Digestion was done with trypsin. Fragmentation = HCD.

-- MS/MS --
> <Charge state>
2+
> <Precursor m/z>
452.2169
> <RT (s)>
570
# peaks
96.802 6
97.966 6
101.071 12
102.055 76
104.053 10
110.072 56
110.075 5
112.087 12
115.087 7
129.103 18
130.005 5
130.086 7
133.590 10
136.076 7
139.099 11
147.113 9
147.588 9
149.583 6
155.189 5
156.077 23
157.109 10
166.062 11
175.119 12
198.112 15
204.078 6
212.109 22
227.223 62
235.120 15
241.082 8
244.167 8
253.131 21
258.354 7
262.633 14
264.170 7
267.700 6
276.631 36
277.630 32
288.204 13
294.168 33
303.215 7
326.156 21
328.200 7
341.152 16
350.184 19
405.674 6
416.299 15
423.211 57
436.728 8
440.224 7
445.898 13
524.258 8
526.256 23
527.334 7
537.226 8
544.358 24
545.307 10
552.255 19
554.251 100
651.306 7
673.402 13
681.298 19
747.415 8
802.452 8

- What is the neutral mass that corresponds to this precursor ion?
  That works out to 902.419 Da: (m/z − 1.00728) × 2.

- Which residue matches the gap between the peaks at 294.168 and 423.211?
  Spacing 129.043 -> glutamate (E), residue mass 129.043.

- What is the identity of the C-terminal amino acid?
  Histidine, written H.

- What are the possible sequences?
  RHEMPPH
How sure: fairly confident
Not ruled out: none

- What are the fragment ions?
  m/z 102.06: imm E
m/z 104.05: imm M
m/z 110.07: imm H
m/z 112.09: imm R-NH3
m/z 156.08: y1+
m/z 235.12: y2-H2O+
m/z 253.13: y2+
m/z 277.63: b4++
m/z 294.17: b2+
m/z 326.16: b5++
m/z 350.18: y3+
m/z 423.21: b3+
m/z 526.26: a4+
m/z 537.23: b4-NH3+
m/z 554.25: b4+
m/z 651.31: b5+

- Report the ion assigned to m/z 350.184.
  Ion y3+ is the peak at m/z 350.184: the last 3 residues (PPH), charge 1+.

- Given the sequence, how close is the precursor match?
  The error is +1.3 ppm relative to the theoretical m/z of 452.2163.